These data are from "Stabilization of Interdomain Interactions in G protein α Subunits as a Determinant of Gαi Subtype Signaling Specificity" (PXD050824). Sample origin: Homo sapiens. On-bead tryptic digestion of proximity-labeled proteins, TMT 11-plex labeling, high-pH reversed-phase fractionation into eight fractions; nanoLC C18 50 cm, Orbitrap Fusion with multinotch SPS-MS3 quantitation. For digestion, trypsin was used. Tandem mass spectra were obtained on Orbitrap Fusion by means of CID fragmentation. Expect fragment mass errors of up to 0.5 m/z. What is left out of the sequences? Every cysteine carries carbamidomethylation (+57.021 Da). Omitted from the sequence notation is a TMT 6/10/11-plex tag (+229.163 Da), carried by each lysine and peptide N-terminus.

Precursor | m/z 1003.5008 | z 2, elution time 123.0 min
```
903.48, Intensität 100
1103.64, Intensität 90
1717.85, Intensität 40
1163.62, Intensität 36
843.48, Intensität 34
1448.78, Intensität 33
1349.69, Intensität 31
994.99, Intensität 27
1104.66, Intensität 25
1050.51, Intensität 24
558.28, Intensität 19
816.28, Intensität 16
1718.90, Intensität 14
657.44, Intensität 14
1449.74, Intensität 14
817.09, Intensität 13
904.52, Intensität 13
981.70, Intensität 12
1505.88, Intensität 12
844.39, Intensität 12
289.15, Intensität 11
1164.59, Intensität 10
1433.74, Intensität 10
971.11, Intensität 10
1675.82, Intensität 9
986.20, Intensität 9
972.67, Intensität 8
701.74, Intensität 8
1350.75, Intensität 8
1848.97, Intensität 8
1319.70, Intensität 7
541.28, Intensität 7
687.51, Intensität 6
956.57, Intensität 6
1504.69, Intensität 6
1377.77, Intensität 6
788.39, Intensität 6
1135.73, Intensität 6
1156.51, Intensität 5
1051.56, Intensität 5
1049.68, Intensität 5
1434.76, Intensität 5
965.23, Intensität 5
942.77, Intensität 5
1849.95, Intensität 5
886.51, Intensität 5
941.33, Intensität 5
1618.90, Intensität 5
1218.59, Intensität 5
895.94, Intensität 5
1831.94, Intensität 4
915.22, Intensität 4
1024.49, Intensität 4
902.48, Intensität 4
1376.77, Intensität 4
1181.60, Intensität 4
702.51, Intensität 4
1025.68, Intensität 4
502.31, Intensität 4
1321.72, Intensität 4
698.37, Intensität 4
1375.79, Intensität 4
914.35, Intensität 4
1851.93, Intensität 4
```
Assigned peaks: [(289.15, "y2"), (502.31, "b3"), (541.28, "y5-NH3"), (558.28, "y5"), (657.44, "y6"), (687.51, "b5"), (788.39, "b6"), (843.48, "y7"), (844.39, "y7 13C"), (886.51, "b7-NH3"), (903.48, "b7"), (904.52, "b7 13C"), (956.57, "y8"), (1050.51, "b8"), (1051.56, "b8 13C"), (1103.64, "y9"), (1104.66, "y9 13C"), (1135.73, "a9"), (1163.62, "b9"), (1164.59, "b9 13C"), (1218.59, "y10"), (1319.70, "y11"), (1321.72, "a10"), (1349.69, "b10"), (1350.75, "b10 13C"), (1433.74, "y12"), (1434.76, "y12 13C"), (1448.78, "b11"), (1449.74, "b11 13C"), (1504.69, "y13"), (1505.88, "b12"), (1618.90, "y14"), (1675.82, "y15"), (1717.85, "b14"), (1718.90, "b14 13C"), (1831.94, "b15")]
Possible identities:
1. TGNANTDFIWVGPDNR | firm, 99%
Mods: only the fixed ones
Elemental formula: C85[13C]4H133N24[15N]O28
Monoisotopic mass: 2004.9856 Da
Precursor mass error: +0.7 ppm
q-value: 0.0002
Neutral mass: 2004.987 Da
Residues whose order the peaks leave open: P13-D14